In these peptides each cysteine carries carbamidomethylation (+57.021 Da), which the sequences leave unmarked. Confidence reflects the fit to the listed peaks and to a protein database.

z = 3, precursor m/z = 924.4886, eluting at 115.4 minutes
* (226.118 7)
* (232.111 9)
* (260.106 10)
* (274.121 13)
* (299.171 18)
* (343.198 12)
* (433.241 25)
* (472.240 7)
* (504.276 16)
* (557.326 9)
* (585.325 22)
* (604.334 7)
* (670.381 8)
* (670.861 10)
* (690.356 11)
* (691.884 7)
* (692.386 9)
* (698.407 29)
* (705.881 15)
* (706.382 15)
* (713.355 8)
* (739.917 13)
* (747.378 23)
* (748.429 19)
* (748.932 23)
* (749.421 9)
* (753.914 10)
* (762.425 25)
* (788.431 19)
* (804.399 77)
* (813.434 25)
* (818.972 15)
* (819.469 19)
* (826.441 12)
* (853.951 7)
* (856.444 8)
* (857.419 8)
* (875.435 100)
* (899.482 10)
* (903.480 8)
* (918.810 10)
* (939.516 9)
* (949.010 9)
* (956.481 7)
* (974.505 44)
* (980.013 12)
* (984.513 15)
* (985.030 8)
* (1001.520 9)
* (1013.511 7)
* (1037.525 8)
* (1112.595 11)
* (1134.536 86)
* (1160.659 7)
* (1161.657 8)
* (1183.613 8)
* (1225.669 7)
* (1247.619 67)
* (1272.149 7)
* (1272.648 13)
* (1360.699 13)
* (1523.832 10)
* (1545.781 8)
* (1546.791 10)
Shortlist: {"KVDELLDGNKLNAIICVAGGWAGGTAK selected as M+1": "low, 50%", "KVDELLDGNKLN[Deamidated]AIICVAGGWAGGTAK": "very low, 35%"}
The extra dalton could be deamidation or an isotope peak.
From protein: Dihydropteridine reductase (NEMVEDRAFT_v1g242045, A7S0R5) | Organism: Nematostella vectensis
Fragment annotation, assuming the first:
  232.111 CV-28 internal
  260.106 CV internal
  274.121 IC internal
  299.171 LNA internal
  343.198 b3
  433.241 y5
  472.240 b4
  504.276 y6
  557.326 a5
  585.325 b5
  604.334 b11-18^2
  690.356 y7
  698.407 b6
  705.881 b13^2
  706.382 b13^2 iso1
  747.378 y8
  753.914 b14-17^2
  762.425 b14^2
  804.399 y9
  813.434 b7
  818.972 b15^2
  819.469 b15^2 iso1
  857.419 y10-18
  875.435 y10
  939.516 b17-18^2
  974.505 y11
  1112.595 b10
  1134.536 y12
  1225.669 b11
  1247.619 y13
  1272.149 y25^2
  1272.648 y25^2 iso1
  1360.699 y14
  1523.832 b14
  1545.781 y16
  1546.791 y16 iso1

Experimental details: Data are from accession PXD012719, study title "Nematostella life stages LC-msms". Organism: Nematostella vectensis. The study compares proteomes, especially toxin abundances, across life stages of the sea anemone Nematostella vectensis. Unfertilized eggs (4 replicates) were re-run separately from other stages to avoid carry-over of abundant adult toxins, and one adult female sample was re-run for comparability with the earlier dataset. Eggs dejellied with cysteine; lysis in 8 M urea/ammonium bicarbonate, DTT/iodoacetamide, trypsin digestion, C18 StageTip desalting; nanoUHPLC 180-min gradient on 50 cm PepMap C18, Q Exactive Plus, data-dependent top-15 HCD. The proteins were cleaved with trypsin. Acquired with HCD fragmentation.